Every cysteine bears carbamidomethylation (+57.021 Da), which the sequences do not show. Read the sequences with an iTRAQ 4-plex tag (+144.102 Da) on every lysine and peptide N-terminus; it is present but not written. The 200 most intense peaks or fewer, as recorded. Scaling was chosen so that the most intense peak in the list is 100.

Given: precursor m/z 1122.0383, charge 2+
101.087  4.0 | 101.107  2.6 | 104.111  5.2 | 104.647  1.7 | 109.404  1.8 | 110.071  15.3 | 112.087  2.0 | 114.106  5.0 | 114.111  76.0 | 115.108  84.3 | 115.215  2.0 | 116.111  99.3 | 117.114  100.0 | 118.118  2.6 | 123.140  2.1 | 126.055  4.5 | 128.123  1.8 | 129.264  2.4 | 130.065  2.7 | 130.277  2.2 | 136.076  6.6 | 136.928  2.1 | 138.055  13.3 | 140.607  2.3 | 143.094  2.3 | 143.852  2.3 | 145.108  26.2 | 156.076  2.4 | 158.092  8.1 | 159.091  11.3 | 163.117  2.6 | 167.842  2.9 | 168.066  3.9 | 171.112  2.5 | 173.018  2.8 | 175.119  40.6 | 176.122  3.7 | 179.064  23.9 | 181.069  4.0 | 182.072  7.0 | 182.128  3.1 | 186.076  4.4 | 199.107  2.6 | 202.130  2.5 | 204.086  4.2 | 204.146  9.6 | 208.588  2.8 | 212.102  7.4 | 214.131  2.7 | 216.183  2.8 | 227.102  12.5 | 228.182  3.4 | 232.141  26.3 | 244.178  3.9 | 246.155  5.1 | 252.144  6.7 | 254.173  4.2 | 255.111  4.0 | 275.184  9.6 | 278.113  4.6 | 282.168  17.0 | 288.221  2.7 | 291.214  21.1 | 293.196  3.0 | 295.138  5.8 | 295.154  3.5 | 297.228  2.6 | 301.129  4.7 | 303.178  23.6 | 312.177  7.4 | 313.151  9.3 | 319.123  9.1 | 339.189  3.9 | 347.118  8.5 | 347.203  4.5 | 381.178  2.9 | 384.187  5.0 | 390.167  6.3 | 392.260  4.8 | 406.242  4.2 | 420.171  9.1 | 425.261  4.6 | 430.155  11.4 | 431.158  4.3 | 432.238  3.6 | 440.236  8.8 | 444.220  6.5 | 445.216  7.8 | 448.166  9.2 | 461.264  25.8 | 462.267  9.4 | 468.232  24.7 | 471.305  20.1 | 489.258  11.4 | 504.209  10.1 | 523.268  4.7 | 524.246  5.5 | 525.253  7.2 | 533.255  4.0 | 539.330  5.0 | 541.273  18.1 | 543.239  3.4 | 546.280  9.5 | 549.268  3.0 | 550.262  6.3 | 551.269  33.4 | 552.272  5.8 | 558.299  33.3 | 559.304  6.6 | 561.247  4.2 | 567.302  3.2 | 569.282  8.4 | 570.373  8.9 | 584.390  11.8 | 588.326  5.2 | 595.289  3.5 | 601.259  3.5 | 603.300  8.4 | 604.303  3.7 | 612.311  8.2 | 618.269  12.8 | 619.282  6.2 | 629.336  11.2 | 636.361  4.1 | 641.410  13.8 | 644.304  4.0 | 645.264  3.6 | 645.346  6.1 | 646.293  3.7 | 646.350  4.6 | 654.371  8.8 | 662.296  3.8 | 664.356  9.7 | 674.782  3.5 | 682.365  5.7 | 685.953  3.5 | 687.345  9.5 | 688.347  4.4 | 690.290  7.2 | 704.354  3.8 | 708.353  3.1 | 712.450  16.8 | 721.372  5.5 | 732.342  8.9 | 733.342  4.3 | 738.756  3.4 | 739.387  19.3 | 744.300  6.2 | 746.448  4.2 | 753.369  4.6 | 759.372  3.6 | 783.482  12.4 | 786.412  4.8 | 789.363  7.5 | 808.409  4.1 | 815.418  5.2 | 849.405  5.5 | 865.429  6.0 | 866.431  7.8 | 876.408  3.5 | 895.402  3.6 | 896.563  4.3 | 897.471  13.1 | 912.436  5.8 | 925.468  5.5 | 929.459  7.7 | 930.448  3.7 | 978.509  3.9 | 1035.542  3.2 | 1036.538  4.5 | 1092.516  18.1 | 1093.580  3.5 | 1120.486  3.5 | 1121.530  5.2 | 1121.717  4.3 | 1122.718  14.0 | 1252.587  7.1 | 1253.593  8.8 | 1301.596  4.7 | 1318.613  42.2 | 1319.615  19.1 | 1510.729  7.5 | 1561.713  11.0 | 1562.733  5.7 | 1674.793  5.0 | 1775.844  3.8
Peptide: HGETLGWPEYNWAPNTAR
Estimated confidence: 0.99
Modified residues: only the fixed ones
Elemental formula: C99[13C]3H143N28[15N]O29
Mass error: -2.5 ppm
Explained intensity: 53%
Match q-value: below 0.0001
Protein match: Angiotensin-converting enzyme (Ace, P09470)
Explained peaks: 110.071: imm(H), 112.087: imm(R-NH3), 114.106: tag reporter, 114.111: tag reporter, 115.108: tag reporter, 116.111: tag reporter, 117.114: tag reporter, 118.118: tag reporter isotope, 136.076: imm(Y), 145.108: tag ion, 158.092: y1-NH3, 159.091: imm(W), 175.119: y1, 176.122: y1 isotope, 246.155: y2, 254.173: a1, 282.168: b1, 295.138: int PNT-H2O, 313.151: int PNT, 339.189: b2, 347.203: y3, 384.187: int APNT, 390.167: int PEY, 440.236: a3, 444.220: y4-NH3, 468.232: b3, 504.209: int PEYN, 541.273: y5-NH3, 551.269: b4-H2O, 552.272: b4-H2O isotope, 558.299: y5, 559.304: y5 isotope, 569.282: b4, 612.311: y6-NH3, 629.336: y6, 654.371: a5, 664.356: b5-H2O, 682.365: b5, 690.290: int PEYNW, 721.372: b6-H2O, 739.387: b6, 815.418: y7, 897.471: a7, 912.436: y8-NH3, 925.468: b7, 929.459: y8, 1092.516: y9, 1301.596: y11-NH3, 1318.613: y11, 1319.615: y11 isotope, 1561.713: y13, 1674.793: y14, 1775.844: y15

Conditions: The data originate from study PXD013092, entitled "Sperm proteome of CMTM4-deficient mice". Species sampled: Mus musculus. Conditions of this sample: material: sperm; itraq mix: Cmtm4 knockout and wild type. Cleaved with trypsin. Note that the instrument was Q Exactive.